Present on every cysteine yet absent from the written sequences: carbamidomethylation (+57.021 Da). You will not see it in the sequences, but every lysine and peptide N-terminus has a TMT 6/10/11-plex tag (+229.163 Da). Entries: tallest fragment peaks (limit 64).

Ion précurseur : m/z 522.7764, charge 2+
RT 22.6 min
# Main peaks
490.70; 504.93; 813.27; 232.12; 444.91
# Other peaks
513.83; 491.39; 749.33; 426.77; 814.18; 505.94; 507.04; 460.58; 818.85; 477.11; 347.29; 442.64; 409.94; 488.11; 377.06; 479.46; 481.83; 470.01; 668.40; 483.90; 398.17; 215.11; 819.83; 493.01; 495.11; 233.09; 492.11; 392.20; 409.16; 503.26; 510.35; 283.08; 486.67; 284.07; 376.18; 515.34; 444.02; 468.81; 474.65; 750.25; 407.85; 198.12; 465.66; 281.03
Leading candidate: M[Oxidation]HAIN[Deamidated]GR [secure]
Modified residues: oxidation on M1 and deamidation on N5 | Precursor mass error: -0.2 ppm | Backbone bonds with an ion: 2 of 6 | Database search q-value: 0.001 | Source protein: Ceruloplasmin (CP, P00450) | Residues: 958-964
Assigned peaks: y2 232.12, y3 347.29, b5 813.27, parent-H2O++ 513.83, b5 M+1 814.18

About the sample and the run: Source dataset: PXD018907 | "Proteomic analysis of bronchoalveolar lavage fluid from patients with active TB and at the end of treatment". Species: Homo sapiens. Experimental condition: material: bronchoalveolar lavage fluid supernatant; mixed groups: active TB pretreatment and end of treatment in one TMT set; extract: albumin and IgG depleted, C18 StageTip fractionated peptides; fraction: fraction 2. Peptides were produced with trypsin as the protease. Recorded with CID fragmentation (instrument: Orbitrap Fusion Lumos). Fragment tolerance: 0.5 m/z.